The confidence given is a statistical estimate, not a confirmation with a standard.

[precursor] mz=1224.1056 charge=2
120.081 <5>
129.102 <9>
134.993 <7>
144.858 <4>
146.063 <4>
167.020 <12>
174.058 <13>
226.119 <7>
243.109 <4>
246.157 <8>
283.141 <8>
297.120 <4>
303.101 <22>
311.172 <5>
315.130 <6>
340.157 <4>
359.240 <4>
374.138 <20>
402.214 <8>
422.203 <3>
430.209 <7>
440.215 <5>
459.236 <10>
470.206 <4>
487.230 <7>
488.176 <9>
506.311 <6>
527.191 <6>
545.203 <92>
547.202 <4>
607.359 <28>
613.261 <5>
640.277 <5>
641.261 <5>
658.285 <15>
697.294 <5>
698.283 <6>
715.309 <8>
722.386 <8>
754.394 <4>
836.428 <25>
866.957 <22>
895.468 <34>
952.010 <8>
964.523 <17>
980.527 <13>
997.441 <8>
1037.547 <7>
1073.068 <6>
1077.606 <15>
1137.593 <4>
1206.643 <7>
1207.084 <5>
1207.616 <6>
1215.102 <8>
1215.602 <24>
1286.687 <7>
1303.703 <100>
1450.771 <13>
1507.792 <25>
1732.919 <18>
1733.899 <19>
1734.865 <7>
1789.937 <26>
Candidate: (+42.01)-MEANGLGPQGFPELKNDTFLRA
How sure: 0.99
Calculated monoisotopic mass: 2446.1951 Da | Error: +0.6 ppm | Share of listed intensity explained: 83% | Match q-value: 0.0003 | Measured neutral mass: 2446.197 Da | Residues the ladder does not order: P8-Q9, R21-A22
Ion assignments: [(120.081, "immonium F"), (146.063, "a1"), (174.058, "b1"), (226.119, "PQ internal"), (243.109, "ANG internal"), (246.157, "y2"), (283.141, "GPQ internal"), (297.120, "EAN-18 internal"), (303.101, "b2"), (315.130, "EAN internal"), (359.240, "y3"), (374.138, "b3"), (430.209, "PQGF internal"), (506.311, "y4"), (527.191, "b5-18"), (545.203, "b5"), (607.359, "y5"), (640.277, "b6-18"), (641.261, "b6-17"), (658.285, "b6"), (697.294, "b7-18"), (698.283, "b7-17"), (715.309, "b7"), (722.386, "y6"), (754.394, "y13^2"), (836.428, "y7"), (866.957, "y15^2"), (895.468, "y16^2"), (952.010, "y17^2"), (964.523, "y8"), (980.527, "y18^2"), (997.441, "b10"), (1037.547, "y19^2"), (1073.068, "y20^2"), (1077.606, "y9"), (1206.643, "y10"), (1215.102, "precursor-18^2"), (1215.602, "precursor-17^2"), (1286.687, "y11-17"), (1303.703, "y11"), (1450.771, "y12"), (1507.792, "y13"), (1732.919, "y15"), (1789.937, "y16")]

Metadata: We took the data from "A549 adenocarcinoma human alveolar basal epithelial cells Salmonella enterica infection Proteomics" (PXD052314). Species listed for the study: Escherichia coli and Homo sapiens. Experimental condition: strain: A549; material: cells. Data were acquired on peptides that had not been treated with a protease. Run on Orbitrap Exploris 480, fragmented with HCD.